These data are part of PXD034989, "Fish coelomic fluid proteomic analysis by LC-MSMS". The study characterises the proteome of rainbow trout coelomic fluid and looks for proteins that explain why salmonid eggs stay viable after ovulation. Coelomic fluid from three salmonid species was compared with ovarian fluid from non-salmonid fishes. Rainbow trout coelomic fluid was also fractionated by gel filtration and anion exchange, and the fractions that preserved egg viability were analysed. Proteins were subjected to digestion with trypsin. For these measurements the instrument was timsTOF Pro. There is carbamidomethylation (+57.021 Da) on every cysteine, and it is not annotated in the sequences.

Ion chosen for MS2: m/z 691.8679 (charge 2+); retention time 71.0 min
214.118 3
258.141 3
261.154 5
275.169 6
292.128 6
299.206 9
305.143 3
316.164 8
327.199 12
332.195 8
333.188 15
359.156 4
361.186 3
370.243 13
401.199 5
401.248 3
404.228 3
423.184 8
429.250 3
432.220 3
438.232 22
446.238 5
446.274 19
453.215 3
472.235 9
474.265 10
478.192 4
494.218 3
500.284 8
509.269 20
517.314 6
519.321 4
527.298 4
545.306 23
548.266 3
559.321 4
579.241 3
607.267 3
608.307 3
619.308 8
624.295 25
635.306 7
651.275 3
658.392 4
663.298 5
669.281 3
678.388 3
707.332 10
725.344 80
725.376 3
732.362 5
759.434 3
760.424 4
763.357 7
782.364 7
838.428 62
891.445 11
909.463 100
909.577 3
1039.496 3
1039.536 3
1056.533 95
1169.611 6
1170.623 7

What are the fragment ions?
ion	m/z
y2 +QK	275.169
y3 +Y	438.232
y4 +A	509.269
y5 +D	624.295
y6 +T	725.344
y7 +I	838.428
y8 +A	909.463
y9 +F	1056.533
y10 +L	1169.611
b3 +GGV	214.118
b4 +L	327.199
b5 +F	474.265
b6 +A	545.306
b7 +I	658.392
b8 +T	759.434
y2-NH3	258.141
y5-NH3	607.267
y6-H2O	707.332
y8-H2O	891.445
y9-NH3	1039.496
b6-H2O	527.298
a4	299.206
a5	446.274
a6	517.314
int. YQ	292.128
int. LFA	332.195
int. AITD	401.199
int. DAYQ	478.192
y10 M+1	1170.623

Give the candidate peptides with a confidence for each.
GGVLFAITDAYQK [confident]

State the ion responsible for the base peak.
m/z 909.463 corresponds to y8, i.e. the last 8 residues (AITDAYQK), charge 1+.

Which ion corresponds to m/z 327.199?
m/z 327.199 is assigned as b4, that is, the first 4 residues (GGVL), charge 1+.

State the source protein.
Thrombospondin-like N-terminal domain-containing protein (A0A8C9XW70, Sander lucioperca), residues 135 to 147; the same sequence is also encoded elsewhere (other genes: 1).